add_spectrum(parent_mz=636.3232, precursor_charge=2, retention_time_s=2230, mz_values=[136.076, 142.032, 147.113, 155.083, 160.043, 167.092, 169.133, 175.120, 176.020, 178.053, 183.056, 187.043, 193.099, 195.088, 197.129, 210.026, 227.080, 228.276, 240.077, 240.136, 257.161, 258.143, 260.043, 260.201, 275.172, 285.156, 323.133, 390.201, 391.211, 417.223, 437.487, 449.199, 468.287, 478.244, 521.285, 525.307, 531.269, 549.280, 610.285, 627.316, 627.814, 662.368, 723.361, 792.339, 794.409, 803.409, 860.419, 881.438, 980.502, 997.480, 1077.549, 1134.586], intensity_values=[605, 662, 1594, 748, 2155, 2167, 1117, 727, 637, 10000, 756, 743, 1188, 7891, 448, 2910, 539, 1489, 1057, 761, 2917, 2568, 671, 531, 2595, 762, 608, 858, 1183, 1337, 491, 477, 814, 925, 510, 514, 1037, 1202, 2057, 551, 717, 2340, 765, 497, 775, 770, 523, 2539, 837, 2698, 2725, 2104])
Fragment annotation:
| m/z | ion |
|---|---|
| 136.076 | immonium Y |
| 147.113 | y1 |
| 155.083 | GP internal |
| 167.092 | a2 |
| 169.133 | PV-28 internal |
| 195.088 | b2 |
| 197.129 | PV internal |
| 257.161 | y2-18 |
| 258.143 | y2-17 |
| 275.172 | y2 |
| 391.211 | b4 |
| 478.244 | b5 |
| 521.285 | a6 |
| 531.269 | b6-18 |
| 549.280 | b6 |
| 610.285 | y4 |
| 627.316 | prec-18^2 |
| 627.814 | prec-17^2 |
| 662.368 | b7 |
| 723.361 | y5 |
| 794.409 | y6 |
| 881.438 | y7 |
| 980.502 | y8 |
| 997.480 | b9 |
| 1077.549 | y9 |
| 1134.586 | y10 |
Proposed peptide: HGPVSAIYD(+57.02)QK
Estimated probability: 60%

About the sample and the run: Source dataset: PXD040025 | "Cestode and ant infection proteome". In terms of species, the sample is from Temnothorax nylanderi. Proteins were proteolysed with trypsin. Instrument = Q Exactive HF; fragmentation = HCD.